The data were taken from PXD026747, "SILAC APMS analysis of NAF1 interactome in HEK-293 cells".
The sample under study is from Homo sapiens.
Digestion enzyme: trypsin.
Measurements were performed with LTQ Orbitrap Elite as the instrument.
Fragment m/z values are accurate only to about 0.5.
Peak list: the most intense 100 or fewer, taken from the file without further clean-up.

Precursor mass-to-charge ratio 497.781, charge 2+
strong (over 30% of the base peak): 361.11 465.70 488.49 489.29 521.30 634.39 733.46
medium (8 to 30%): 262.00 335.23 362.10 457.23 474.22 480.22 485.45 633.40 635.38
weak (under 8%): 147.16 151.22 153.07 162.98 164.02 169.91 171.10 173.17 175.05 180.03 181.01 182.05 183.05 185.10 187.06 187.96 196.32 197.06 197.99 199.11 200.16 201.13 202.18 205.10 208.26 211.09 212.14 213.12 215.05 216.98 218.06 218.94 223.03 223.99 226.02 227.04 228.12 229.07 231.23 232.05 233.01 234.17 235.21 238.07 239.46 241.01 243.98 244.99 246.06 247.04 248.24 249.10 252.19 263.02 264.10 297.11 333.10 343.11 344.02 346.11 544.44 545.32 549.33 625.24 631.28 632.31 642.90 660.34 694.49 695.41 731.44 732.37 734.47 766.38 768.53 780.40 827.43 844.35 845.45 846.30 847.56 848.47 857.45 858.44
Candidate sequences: {"M(+15.99)NVLADALK(+4.03)": 0.99}
Modified residues: oxidation on M1 and a SILAC label on K9
Calculated monoisotopic mass: 993.5467 Da
Backbone bonds with an ion: 8 of 8
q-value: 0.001
Measured neutral mass: 993.547 Da
Order not fixed by the main ion series: none
Labelled peaks: y_1 at 151.22 | b_2-NH3 at 244.99 | b_2 at 262.00 | y_2 at 264.10 | a_3 at 333.10 | y_3 at 335.23 | b_3-H2O at 343.11 | b_3-NH3 at 344.02 | b_3 at 361.11 | b_3 iso1 at 362.10 | b_4-NH3 at 457.23 | b_4 at 474.22 | precursor-H2O 2+ at 488.49 | y_5 at 521.30 | b_5 at 545.32 | a_6 at 632.31 | y_6 at 634.39 | y_6 iso1 at 635.38 | b_6 at 660.34 | b_7 at 731.44 | y_7 at 733.46 | y_7 iso1 at 734.47 | b_8-NH3 at 827.43 | b_8 at 844.35 | b_8 iso1 at 845.45 | y_8 at 847.56 | y_8 iso1 at 848.47